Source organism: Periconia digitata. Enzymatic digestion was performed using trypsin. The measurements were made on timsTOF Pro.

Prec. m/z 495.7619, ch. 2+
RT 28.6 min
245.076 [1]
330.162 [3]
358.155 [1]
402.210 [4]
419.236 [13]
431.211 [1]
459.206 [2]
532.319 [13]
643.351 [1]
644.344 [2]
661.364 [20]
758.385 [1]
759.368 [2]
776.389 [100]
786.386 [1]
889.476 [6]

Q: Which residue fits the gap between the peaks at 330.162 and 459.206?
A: Between the peaks lies a gap of 129.044, matching glutamate (E), for which the residue mass is 129.043.

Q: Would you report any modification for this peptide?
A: No, there is none to report.

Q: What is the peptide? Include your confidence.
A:
#1 TLDEIPFR [secure]

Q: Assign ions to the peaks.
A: 245.076 [DE internal], 330.162 [b3+], 402.210 [y3-NH3+], 419.236 [y3+], 431.211 [a4+], 459.206 [b4+], 532.319 [y4+], 643.351 [y5-H2O+], 644.344 [y5-NH3+], 661.364 [y5+], 758.385 [y6-H2O+], 759.368 [y6-NH3+], 776.389 [y6+], 889.476 [y7+]

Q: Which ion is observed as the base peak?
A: The ion at m/z 776.389 is y6+, corresponding to the last 6 residues (DEIPFR), charge 1+.

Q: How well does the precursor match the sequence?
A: With a calculated m/z of 495.7664, the error comes to -9.0 ppm.